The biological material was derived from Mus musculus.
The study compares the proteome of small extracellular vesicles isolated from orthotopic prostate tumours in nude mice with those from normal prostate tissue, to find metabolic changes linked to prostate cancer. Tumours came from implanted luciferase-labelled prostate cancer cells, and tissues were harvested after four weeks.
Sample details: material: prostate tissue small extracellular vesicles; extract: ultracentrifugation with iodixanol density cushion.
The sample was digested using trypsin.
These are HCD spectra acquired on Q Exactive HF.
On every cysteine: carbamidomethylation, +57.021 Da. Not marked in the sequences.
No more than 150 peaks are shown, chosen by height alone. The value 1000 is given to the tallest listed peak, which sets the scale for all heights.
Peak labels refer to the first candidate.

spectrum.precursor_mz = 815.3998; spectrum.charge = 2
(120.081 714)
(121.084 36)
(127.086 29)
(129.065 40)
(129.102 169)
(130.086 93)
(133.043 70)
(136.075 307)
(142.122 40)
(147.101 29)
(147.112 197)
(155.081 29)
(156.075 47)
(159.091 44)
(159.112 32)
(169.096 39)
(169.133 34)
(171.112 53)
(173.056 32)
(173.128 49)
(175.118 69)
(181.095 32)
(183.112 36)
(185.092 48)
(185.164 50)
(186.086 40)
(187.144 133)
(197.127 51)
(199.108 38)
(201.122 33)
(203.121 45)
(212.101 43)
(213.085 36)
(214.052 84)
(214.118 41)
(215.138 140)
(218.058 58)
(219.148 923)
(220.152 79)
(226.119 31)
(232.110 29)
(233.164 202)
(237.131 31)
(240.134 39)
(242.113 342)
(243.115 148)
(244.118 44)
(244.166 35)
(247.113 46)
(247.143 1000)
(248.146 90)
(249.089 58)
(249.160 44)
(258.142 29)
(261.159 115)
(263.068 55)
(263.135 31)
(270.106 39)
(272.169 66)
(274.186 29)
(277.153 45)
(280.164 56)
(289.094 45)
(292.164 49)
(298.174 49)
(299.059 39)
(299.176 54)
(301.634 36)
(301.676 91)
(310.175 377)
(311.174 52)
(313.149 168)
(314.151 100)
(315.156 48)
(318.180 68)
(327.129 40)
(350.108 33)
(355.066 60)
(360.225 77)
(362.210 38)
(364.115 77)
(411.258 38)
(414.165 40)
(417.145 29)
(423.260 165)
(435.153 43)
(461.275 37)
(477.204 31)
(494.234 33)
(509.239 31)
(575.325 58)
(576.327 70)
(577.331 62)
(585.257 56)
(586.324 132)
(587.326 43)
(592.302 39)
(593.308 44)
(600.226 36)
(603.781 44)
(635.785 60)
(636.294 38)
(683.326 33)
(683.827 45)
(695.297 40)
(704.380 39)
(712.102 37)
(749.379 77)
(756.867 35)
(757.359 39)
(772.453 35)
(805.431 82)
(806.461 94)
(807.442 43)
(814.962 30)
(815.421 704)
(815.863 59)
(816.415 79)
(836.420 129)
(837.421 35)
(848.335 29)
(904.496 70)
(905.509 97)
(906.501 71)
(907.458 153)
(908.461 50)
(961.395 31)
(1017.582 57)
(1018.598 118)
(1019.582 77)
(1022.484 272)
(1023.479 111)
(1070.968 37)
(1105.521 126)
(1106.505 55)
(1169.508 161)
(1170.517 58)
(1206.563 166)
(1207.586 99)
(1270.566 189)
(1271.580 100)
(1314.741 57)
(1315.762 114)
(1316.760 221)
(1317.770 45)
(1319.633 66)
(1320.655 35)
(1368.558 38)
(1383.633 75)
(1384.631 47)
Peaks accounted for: {"147.112": "y1 +K", "310.175": "y2 +Y", "423.260": "y3 +I", "586.324": "y4 +Y", "749.379": "y5 +Y", "836.420": "y6 +S", "907.458": "y7 +A", "1022.484": "y8 +D", "1169.508": "y9 +M[+15.9949]", "585.257": "y9²⁺", "1270.566": "y10 +T", "635.785": "y10²⁺", "1383.633": "y11 +L", "247.143": "b2 +VF", "360.225": "b3 +L", "461.275": "b4 +T", "129.102": "y1-H2O", "130.086": "y1-NH3", "292.164": "y2-H2O", "1105.521": "y9-CH4SO", "1206.563": "y10-CH4SO", "683.326": "y11-H2O²⁺", "683.827": "y11-NH3²⁺", "756.867": "y12-H2O²⁺", "757.359": "y12-NH3²⁺", "219.148": "a2", "187.144": "LT-CO internal", "197.127": "LT-H2O internal", "215.138": "LT internal", "233.164": "FL-CO internal", "249.089": "TM[+15.9949] internal", "249.160": "YI-CO internal", "261.159": "FL internal", "263.068": "M[+15.9949]D internal", "277.153": "YI internal", "362.210": "FLT internal", "364.115": "TM[+15.9949]D internal", "414.165": "SYY internal", "435.153": "TM[+15.9949]DA internal", "509.239": "FLTM[+15.9949] internal", "120.081": "imm(F)", "136.075": "imm(Y)", "121.084": "imm(F) iso1", "220.152": "a2 iso1", "248.146": "b2 iso1", "587.326": "y4 iso1", "837.421": "y6 iso1", "908.461": "y7 iso1", "1023.479": "y8 iso1", "1170.517": "y9 iso1", "1271.580": "y10 iso1", "1384.631": "y11 iso1"}
Call: VFLTM[+15.9949]DASYYIYK
Confidence: 99%
Alternative assignments: none
Modified residues: oxidation on M5 | Molecular formula: C78H112N14O22S | Precursor mass error: +3.3 ppm | Matched intensity: 55% | Bond coverage: 11 of 12 | Source protein: Protein-glutamine gamma-glutamyltransferase 4 (Tgm4, Q8BZH1) | Protein's organism: Mus musculus | Precursor neutral mass: 1628.785 Da | Order taken from the database: V1-F2